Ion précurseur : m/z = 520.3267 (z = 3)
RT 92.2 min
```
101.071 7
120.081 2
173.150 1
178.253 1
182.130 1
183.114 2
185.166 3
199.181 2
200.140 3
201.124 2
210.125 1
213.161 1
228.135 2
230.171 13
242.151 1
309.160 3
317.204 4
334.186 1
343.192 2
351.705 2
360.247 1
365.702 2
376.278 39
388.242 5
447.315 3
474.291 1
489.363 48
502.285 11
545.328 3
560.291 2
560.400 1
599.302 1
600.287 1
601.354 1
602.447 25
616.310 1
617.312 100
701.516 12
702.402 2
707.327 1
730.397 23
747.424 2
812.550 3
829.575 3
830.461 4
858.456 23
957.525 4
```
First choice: [TMT6plex]-SANDIQVILK[TMT6plex], 99%
Molecular formula: C64[13C]8H125N15[15N]2O20 | Calculated monoisotopic mass: 1557.9496 Da | Precursor error: +5.6 ppm | Explained intensity: 90% | Cleavages seen: 9 of 9 | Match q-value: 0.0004 | From protein: Methyl-accepting chemotaxis sensory transducer (Dhaf_4516, B8FWL9) | Order not fixed by the main ion series: none
Annotated peaks:
* 376.278 = y1
* 489.363 = y2
* 602.447 = y3
* 701.516 = y4
* 829.575 = y5
* 317.204 = b1
* 388.242 = b2
* 502.285 = b3
* 617.312 = b4
* 730.397 = b5
* 858.456 = b6
* 957.525 = b7
* 812.550 = y5-NH3
* 599.302 = b4-H2O
* 600.287 = b4-NH3
* 360.247 = a2
* 474.291 = a3
* 702.402 = a5
* 830.461 = a6
* 185.166 = VI-CO internal
* 200.140 = QV-CO internal
* 213.161 = VI internal
* 228.135 = QV internal
* 242.151 = IQ internal
* 101.071 = imm. Q
* 230.171 = cleaved tag

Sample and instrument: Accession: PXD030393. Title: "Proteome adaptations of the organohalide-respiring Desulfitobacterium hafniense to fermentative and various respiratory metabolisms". The sample is from Desulfitobacterium hafniense DCB-2. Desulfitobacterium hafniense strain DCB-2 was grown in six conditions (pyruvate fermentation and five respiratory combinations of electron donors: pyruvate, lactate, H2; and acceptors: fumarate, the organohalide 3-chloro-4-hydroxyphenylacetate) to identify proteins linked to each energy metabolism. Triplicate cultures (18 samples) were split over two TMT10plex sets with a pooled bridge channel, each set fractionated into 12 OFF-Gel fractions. Sample details: strain: DCB-2; material: cells; extract: OFF-Gel peptide fraction; fraction: 06. The sample was digested using trypsin. Instrument used: Orbitrap Fusion Lumos. Fragmentation used: HCD.